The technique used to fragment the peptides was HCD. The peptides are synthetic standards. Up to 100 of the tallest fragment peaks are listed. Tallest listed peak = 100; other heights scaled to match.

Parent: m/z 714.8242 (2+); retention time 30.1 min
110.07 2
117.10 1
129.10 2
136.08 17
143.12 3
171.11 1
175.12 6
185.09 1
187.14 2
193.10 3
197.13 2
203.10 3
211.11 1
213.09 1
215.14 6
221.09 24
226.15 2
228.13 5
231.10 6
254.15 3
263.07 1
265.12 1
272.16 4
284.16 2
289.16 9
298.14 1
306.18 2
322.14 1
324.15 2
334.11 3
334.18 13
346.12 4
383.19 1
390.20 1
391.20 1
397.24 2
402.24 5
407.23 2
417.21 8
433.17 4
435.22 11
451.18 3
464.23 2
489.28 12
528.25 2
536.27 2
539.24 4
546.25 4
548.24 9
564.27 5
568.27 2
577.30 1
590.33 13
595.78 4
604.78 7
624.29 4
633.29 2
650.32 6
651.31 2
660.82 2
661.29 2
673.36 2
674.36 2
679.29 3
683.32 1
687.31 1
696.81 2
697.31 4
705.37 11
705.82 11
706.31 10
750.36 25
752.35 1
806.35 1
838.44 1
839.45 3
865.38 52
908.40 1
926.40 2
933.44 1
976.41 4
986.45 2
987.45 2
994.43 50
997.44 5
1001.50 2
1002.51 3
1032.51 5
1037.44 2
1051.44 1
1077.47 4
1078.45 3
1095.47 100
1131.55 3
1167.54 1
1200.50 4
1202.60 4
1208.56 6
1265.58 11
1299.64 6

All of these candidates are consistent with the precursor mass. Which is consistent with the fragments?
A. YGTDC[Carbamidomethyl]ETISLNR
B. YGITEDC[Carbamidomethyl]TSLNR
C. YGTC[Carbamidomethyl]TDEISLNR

Option B.

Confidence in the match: 0.99
Marked peaks: y1 +R at 175.12 | y2 +N at 289.16 | y3 +L at 402.24 | y4 +S at 489.28 | y5 +T at 590.33 | y6 +C[Carbamidomethyl] at 750.36 | y7 +D at 865.38 | y8 +E at 994.43 | y9 +T at 1095.47 | y9++ at 548.24 | y10 +I at 1208.56 | y10++ at 604.78 | y11 +G at 1265.58 | y11++ at 633.29 | b2 +YG at 221.09 | b3 +I at 334.18 | b4 +T at 435.22 | b5 +E at 564.27 | b6 +D at 679.29 | y8-H2O at 976.41 | y9-H2O at 1077.47 | y9-NH3 at 1078.45 | y9-H2O++ at 539.24 | y10-H2O++ at 595.78 | y11-H2O++ at 624.29 | b4-H2O at 417.21 | b5-H2O at 546.25 | b6-H2O at 661.29 | a2 at 193.10 | a3 at 306.18 | a4 at 407.23 | a5 at 536.27 | parent-H2O++ at 705.82 | parent-NH3++ at 706.31 | GI-CO internal at 143.12 | GI internal at 171.11 | IT-CO internal at 187.14 | IT-H2O internal at 197.13 | TE-CO internal at 203.10 | TE-H2O internal at 213.09 | IT internal at 215.14 | LN internal at 228.13 | TE internal at 231.10 | GIT-H2O internal at 254.15 | GIT internal at 272.16 | TED internal at 346.12 | imm Y at 136.08